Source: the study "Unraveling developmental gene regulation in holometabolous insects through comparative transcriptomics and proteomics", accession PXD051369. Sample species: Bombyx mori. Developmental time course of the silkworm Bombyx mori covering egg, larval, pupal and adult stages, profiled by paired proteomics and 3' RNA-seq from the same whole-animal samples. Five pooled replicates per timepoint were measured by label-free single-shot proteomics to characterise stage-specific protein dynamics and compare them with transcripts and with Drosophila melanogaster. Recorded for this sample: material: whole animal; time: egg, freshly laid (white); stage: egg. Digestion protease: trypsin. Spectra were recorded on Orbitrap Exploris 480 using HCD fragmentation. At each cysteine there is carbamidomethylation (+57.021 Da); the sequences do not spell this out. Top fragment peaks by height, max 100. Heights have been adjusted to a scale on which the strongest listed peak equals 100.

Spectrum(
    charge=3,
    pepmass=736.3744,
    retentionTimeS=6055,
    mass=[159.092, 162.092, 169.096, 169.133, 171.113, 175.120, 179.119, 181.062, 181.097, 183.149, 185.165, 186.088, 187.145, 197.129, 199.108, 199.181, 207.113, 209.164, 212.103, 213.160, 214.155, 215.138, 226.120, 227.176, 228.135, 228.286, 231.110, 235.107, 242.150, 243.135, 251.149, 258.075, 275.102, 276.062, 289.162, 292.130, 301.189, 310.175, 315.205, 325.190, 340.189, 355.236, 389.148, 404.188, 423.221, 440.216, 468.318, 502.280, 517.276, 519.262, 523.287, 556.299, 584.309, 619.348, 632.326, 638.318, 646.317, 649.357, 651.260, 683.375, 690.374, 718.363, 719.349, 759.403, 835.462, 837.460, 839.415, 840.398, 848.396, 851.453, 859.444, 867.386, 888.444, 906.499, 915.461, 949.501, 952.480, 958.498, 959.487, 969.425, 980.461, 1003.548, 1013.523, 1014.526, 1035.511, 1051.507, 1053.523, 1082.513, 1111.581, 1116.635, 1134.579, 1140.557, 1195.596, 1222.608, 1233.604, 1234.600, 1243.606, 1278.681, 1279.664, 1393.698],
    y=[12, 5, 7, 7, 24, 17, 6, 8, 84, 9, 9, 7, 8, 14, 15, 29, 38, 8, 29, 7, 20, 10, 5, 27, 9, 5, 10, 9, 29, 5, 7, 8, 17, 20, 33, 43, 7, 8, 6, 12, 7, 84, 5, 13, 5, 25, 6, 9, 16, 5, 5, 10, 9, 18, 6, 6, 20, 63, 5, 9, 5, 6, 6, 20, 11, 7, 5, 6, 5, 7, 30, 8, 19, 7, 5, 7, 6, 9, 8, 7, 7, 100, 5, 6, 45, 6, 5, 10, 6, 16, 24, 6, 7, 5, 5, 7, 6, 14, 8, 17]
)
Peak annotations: nothing assigned
Hits: unknown
Neutral mass: 2206.101 Da